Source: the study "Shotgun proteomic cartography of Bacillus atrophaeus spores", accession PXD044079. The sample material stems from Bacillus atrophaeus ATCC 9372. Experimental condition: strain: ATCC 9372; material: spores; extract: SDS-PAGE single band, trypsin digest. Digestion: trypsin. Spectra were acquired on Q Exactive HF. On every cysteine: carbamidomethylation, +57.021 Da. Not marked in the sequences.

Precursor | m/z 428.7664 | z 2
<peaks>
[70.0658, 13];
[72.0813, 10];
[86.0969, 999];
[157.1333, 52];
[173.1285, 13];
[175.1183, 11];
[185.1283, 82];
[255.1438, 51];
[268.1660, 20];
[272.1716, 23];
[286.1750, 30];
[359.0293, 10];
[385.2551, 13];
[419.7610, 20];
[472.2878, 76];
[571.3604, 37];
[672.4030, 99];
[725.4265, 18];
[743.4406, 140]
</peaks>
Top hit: AIDVIVAR (confidence 65%); IADVIVAR (confidence 10%); none of these (confidence 25%)
The peaks leave doubt about the order of one residue pair.
Precursor neutral mass: 855.518 Da
Fragment matches, assuming the first: imm. L/I at 86.0969, y6 at 672.4030, b2 at 185.1283, a2 at 157.1333, prec-18^2+ at 419.7610, y1 at 175.1183, imm. V at 72.0813